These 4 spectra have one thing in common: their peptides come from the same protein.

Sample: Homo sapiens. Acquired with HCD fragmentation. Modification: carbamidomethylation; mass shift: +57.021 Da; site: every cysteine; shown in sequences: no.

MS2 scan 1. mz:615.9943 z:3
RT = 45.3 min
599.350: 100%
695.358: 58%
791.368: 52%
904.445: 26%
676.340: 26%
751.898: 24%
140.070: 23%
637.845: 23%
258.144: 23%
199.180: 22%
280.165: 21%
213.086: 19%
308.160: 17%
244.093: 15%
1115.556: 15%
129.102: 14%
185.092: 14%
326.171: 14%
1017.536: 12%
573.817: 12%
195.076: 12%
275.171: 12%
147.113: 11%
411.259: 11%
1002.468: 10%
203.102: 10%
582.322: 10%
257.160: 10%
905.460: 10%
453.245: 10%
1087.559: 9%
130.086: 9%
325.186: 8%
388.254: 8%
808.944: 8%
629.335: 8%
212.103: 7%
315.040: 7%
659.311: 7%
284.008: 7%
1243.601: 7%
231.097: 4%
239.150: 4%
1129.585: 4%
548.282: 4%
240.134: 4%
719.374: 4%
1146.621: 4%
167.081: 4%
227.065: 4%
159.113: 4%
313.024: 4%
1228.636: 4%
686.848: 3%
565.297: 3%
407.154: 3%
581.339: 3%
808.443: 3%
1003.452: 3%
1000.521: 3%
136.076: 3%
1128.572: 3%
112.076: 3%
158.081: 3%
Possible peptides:
1. ETLIDQYLRDPNLQK | 99%
Fragment ions:
y1-H2O: 129.10
y1-NH3: 130.09
imm Y: 136.08
y1: 147.11
a2: 203.10
int. PN: 212.10
b2-H2O: 213.09
b2: 231.10
int. DQ: 244.09
y2-H2O: 257.16
y2-NH3: 258.14
y2: 275.17
int. PNL: 325.19
b3-H2O: 326.17
y3: 388.25
int. DQY: 407.15
int. PNLQ: 453.25
int. YLRD: 548.28
y9-NH3++: 565.30
y9++: 573.82
y5-NH3: 582.32
y5: 599.35
y10-NH3++: 629.34
y10++: 637.85
y11-NH3++: 686.85
y11++: 695.36
y12++: 751.90
y13++: 808.44
y9: 1146.62

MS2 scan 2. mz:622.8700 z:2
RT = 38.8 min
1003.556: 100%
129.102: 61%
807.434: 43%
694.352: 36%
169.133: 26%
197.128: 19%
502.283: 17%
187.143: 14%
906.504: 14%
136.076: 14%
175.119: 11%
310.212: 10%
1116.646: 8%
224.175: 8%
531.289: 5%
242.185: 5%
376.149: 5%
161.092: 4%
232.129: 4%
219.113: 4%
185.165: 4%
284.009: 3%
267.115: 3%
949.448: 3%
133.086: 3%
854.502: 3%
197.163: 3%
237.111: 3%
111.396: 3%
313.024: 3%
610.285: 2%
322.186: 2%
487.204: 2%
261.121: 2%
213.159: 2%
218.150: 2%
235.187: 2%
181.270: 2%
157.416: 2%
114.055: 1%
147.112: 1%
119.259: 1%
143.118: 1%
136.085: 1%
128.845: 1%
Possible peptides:
1. KLPVLYQVER | 99%
Fragment ions:
imm Y: 136.08
int. PV-CO: 169.13
y1: 175.12
int. VL-CO: 185.17
int. PV: 197.13
int. VL: 213.16
b2-H2O: 224.18
b2: 242.19
int. LPV: 310.21
y8++: 502.28
y4: 531.29
y5: 694.35
y6: 807.43
y7: 906.50
y8: 1003.56
y9: 1116.65

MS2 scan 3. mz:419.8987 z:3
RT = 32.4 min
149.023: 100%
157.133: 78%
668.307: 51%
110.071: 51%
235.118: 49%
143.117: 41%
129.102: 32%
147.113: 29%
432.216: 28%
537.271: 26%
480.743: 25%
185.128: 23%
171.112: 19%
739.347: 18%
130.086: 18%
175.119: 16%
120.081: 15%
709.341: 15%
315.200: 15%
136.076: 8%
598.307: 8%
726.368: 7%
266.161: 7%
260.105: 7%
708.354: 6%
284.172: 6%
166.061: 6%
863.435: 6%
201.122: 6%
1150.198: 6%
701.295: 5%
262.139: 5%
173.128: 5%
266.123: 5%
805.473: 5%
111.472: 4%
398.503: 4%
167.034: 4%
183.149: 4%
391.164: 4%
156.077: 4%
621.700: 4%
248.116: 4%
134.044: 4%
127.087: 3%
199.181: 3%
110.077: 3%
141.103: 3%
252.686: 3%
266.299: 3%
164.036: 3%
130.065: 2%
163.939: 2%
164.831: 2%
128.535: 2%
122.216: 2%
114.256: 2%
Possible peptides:
1. ALLPHQWQHK | 99%
Fragment ions:
imm H: 110.07
y1-H2O: 129.10
y1-NH3: 130.09
y1: 147.11
a2: 157.13
b2: 185.13
y2-H2O: 266.16
y2: 284.17
y6++: 432.22
y7++: 480.74
y4: 598.31
y5-NH3: 709.34
y5: 726.37

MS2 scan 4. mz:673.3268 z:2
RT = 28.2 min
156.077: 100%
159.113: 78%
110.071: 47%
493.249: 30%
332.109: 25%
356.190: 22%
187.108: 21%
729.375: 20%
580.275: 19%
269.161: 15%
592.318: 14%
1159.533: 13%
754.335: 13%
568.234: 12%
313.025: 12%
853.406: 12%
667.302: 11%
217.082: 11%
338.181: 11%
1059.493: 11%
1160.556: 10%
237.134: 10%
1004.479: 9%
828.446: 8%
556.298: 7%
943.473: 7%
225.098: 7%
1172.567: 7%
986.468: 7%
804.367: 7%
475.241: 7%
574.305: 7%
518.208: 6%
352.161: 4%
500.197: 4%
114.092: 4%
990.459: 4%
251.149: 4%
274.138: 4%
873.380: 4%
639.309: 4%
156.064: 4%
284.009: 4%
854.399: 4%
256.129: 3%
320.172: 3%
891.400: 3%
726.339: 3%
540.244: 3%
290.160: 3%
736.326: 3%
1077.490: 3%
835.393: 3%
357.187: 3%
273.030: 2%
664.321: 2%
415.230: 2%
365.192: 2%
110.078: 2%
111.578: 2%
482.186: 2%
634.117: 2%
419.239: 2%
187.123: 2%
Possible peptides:
1. SVSEDVHVHSLH | 99%
Fragment ions:
imm H: 110.07
y1: 156.08
a2: 159.11
b2: 187.11
int. SE: 217.08
int. HS: 225.10
int. VH: 237.13
y2-H2O: 251.15
b3-H2O: 256.13
y2: 269.16
b3: 274.14
int. SED: 332.11
y3-H2O: 338.18
int. DVH: 352.16
y3: 356.19
y6++: 365.19
y4-H2O: 475.24
y4: 493.25
b5-H2O: 500.20
b5: 518.21
y5-H2O: 574.31
y10++: 580.28
y5: 592.32
parent-H2O++: 664.32
a7: 726.34
y6: 729.38
b7-H2O: 736.33
b7: 754.34
y7: 828.45
b8-H2O: 835.39
b8: 853.41
y8: 943.47
b9: 990.46
b10-H2O: 1059.49
b10: 1077.49
y10: 1159.53
b11-H2O: 1172.57

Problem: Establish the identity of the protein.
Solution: Acyl-coenzyme A thioesterase 8 (ACOT8, O14734).

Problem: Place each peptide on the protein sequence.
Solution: SVSEDVHVHSLH (70-81), KLPVLYQVER (91-100), ETLIDQYLRDPNLQK (155-169), ALLPHQWQHK (239-248).

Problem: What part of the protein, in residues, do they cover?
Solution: 15% of the sequence (47 out of 319 residues).